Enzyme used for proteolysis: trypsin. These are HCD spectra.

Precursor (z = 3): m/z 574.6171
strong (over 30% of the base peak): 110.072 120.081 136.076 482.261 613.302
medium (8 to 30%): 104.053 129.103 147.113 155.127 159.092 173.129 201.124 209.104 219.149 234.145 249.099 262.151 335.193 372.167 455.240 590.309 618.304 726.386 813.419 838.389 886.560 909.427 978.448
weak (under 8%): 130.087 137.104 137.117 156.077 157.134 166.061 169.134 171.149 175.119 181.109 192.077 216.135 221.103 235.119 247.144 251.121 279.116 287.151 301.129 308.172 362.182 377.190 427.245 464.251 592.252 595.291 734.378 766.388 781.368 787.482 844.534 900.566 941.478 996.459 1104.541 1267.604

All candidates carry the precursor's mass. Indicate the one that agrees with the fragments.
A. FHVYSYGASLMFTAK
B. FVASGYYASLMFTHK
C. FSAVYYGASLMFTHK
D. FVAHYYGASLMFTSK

Choose D, FVAHYYGASLMFTSK. b and y ions matched: 1 for A, 2 for B, 1 for C and 17 for D.

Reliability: 99%
Fragment assignments: {"120.081": "imm. F", "613.302": "y5", "110.072": "imm. H", "136.076": "imm. Y", "482.261": "y4", "173.129": "int(SL-CO)", "335.193": "y3", "219.149": "a2", "234.145": "y2", "209.104": "int(AH)", "129.103": "y1-H2O", "813.419": "y7", "618.304": "b5", "838.389": "b7", "372.167": "int(AHY)", "147.113": "y1", "726.386": "y6", "104.053": "imm. M", "978.448": "b9-H2O", "455.240": "b4", "201.124": "int(SL)", "909.427": "b8", "590.309": "a5", "996.459": "b9", "781.368": "b6", "130.087": "y1-NH3", "941.478": "y9", "427.245": "a4", "251.121": "int(MF-CO)", "464.251": "y4-H2O", "301.129": "int(HY)", "181.109": "int(AH-CO)", "216.135": "y2-H2O", "247.144": "b2", "279.116": "int(MF)", "1104.541": "y10", "308.172": "int(VAH)", "595.291": "y5-H2O", "1267.604": "y11"}